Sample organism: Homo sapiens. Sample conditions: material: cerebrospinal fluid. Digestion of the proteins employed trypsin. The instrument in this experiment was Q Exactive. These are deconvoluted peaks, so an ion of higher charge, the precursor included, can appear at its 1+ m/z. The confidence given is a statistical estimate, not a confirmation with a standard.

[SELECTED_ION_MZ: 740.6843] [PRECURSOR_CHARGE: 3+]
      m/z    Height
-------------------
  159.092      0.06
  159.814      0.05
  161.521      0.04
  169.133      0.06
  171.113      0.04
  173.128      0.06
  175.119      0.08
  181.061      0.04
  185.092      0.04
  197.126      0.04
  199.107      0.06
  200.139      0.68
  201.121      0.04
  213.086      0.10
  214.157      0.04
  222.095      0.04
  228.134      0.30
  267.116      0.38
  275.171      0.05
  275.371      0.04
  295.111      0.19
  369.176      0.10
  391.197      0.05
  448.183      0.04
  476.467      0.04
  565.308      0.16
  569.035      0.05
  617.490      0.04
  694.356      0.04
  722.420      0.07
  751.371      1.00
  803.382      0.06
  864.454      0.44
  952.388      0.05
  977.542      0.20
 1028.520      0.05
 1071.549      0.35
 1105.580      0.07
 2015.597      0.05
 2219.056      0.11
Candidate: (+57.02)-AVYTC(+57.02)NEGYQLLGEINYR
Estimated confidence: 70%
Observed mass: 2219.031 Da
Fragment annotation: 175.119 (y1+ +R), 565.308 (y4+ +INY), 694.356 (y5+ +E), 751.371 (y6+ +G), 864.454 (y7+ +L), 977.542 (y8+ +L), 228.134 (b2+ +(+57.02)-AV), 391.197 (b3+ +Y), 952.388 (b8+), 200.139 (a2+), 171.113 (internal LG)